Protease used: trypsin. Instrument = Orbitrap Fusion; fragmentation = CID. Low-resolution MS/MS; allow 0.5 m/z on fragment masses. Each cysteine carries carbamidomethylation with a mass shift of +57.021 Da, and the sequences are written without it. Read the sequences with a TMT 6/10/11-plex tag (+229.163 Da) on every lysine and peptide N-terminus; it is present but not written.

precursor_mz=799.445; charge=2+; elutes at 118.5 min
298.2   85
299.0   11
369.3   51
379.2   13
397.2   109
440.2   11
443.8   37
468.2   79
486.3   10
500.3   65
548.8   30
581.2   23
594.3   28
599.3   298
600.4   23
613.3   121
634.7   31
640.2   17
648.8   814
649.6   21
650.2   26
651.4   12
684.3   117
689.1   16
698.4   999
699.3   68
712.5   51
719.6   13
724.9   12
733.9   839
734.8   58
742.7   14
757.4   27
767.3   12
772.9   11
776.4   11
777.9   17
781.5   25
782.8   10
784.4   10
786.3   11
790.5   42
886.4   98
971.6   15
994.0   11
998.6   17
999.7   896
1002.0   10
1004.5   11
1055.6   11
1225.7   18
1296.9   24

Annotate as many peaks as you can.
500.3 -> b6 2+ | 581.2 -> y6-H2O | 594.3 -> b3 | 599.3 -> y6 | 600.4 -> y6 13C | 613.3 -> b8 2+ | 648.8 -> b9 2+ | 698.4 -> b10 2+ | 712.5 -> y7 | 733.9 -> b11 2+ | 757.4 -> b4 | 790.5 -> parent-H2O 2+ | 886.4 -> b5 | 999.7 -> b6 | 1296.9 -> b9

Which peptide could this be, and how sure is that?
{"LNHYEIPEAVAL": "99%"}

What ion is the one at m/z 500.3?
The peak at m/z 500.3 is assigned to b6 2+, which represents the first 6 residues (LNHYEI), charge 2+.

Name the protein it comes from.
Long chain acyl-CoA synthetase 7 (PAPYR_4193, A0ABQ8UP42), residues 912 to 923.

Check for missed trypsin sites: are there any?
Count: 0.